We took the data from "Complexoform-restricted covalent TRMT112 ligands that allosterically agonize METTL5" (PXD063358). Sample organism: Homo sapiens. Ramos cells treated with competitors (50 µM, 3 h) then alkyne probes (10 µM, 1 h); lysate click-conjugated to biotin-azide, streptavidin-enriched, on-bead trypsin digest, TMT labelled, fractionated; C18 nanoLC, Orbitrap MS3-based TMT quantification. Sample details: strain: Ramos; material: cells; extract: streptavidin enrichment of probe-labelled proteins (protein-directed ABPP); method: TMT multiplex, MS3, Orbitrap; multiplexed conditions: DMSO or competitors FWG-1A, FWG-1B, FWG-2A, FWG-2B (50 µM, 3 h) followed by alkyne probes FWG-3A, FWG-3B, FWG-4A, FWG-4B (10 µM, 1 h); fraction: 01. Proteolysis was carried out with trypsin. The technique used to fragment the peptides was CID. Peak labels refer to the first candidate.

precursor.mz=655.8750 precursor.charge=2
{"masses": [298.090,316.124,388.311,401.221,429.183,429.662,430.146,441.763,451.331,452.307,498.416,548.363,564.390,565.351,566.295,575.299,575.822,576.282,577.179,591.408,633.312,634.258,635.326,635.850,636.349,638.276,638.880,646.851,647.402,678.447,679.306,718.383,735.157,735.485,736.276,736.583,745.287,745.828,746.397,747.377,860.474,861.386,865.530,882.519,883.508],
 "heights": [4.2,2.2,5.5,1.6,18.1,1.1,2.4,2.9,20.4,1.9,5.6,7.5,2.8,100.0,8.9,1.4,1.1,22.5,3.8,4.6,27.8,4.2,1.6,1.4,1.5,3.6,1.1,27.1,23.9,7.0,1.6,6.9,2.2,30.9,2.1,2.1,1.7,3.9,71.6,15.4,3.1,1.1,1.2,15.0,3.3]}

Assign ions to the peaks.
451.33  y1 +K(+304.21)
565.35  y2 +N
678.45  y3 +I
735.49  y4 +G
882.52  y5 +F
441.76  y5(2+)
316.12  b2 +(+42.01)-SW
576.28  b4 +LF
633.31  b5 +G
746.40  b6 +I
865.53  y5-17
401.22  a3
718.38  a6
646.85  parent-18(2+)
883.51  y5 13C

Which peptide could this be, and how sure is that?
- (+42.01)-SWLFGINK(+304.21) (0.99)

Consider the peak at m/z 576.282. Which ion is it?
Assignment for m/z 576.282: b4, i.e. the first 4 residues (SWLF), charge 1+.

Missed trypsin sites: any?
Missed sites: 0.

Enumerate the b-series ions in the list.
b2, b4, b5 and b6.